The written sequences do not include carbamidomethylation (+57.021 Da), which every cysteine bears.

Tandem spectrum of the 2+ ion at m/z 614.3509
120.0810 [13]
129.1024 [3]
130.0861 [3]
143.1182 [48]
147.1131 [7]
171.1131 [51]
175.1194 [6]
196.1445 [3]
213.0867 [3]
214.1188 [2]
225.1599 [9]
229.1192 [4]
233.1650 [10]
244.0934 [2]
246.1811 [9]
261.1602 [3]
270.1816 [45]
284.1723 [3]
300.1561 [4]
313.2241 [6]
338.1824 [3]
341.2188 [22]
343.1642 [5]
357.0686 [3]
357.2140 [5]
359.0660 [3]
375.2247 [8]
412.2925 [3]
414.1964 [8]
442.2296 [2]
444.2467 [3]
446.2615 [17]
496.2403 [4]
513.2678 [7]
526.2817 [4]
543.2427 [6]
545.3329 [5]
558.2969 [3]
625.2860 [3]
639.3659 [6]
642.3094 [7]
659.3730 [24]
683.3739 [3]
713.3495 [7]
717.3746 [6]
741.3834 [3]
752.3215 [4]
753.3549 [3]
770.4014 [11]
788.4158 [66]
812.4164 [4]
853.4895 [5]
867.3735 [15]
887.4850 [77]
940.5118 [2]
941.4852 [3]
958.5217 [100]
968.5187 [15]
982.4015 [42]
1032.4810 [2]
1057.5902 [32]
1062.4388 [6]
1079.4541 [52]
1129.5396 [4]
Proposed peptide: GIVAVENVAEVK [almost certain]
Modifications: none
Calculated mass: 1226.6871 Da
Precursor error: +0.2 ppm
Bonds covered: 10 of 11
Fragment ions: y1-H2O (129.1024), y1-NH3 (130.0861), a2 (143.1182), y1 (147.1131), b2 (171.1131), int(NV) (214.1188), int(VE) (229.1192), int(EN) (244.0934), y2 (246.1811), b3 (270.1816), int(AVE) (300.1561), a4 (313.2241), b4 (341.2188), int(VEN) (343.1642), y3-H2O (357.2140), y3 (375.2247), int(AVEN) (414.1964), int(VENV) (442.2296), y8²⁺ (444.2467), y4 (446.2615), y5 (545.3329), y6 (659.3730), b7 (683.3739), y7-H2O (770.4014), y7 (788.4158), y8 (887.4850), y9-H2O (940.5118), y9 (958.5217), y10 (1057.5902)

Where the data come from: The study covers Spodoptera frugiperda and Trichoplusia ni. Sample details: strain: High Five; material: cells; extract: tryptic peptides, high pH reversed-phase prefractionated; method: MaxQuant Andromeda peak list, HCD FTMS. The peptides result from digestion with trypsin. The software merged each recognised isotope cluster into one peak at charge 1.